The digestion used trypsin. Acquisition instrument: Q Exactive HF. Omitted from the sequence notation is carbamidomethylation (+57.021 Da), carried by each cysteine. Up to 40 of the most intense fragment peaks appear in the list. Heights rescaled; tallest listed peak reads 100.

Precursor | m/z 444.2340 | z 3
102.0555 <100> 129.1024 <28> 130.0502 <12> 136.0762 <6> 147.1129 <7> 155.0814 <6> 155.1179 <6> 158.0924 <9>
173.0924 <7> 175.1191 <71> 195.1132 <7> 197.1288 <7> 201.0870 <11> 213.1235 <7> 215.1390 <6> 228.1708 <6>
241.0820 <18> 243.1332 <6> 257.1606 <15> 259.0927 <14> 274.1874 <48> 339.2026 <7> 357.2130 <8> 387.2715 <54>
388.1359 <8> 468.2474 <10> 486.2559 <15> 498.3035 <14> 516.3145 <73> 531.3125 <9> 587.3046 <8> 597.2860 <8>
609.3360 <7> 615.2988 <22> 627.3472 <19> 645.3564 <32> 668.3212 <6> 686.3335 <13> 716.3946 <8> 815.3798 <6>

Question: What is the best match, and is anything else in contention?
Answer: KVEEEAEEIVR (confidence 0.99)

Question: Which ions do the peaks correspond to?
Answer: 175.1191: y1+; 274.1874: y2+; 387.2715: y3+; 516.3145: y4+; 645.3564: y5+; 716.3946: y6+; 228.1708: b2+; 357.2130: b3+; 486.2559: b4+; 615.2988: b5+; 686.3335: b6+; 815.3798: b7+; 158.0924: y1-NH3+; 257.1606: y2-NH3+; 498.3035: y4-H2O+; 627.3472: y5-H2O+; 339.2026: b3-H2O+; 468.2474: b4-H2O+; 597.2860: b5-H2O+; 668.3212: b6-H2O+; 587.3046: a5+; 173.0924: internal-EA-CO; 201.0870: internal-EA; 215.1390: internal-EI-CO; 241.0820: internal-EE-H2O; 243.1332: internal-EI; 259.0927: internal-EE; 388.1359: internal-EEE; 102.0555: imm(E)

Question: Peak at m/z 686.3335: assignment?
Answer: At m/z 686.3335: b6+, corresponding to the first 6 residues (KVEEEA), charge 1+.

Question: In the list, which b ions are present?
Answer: b2, b3, b4, b5, b6 and b7.

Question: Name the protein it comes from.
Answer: Synechocystis YCF37 (LOC100780194, I1J933), residues 80 to 90.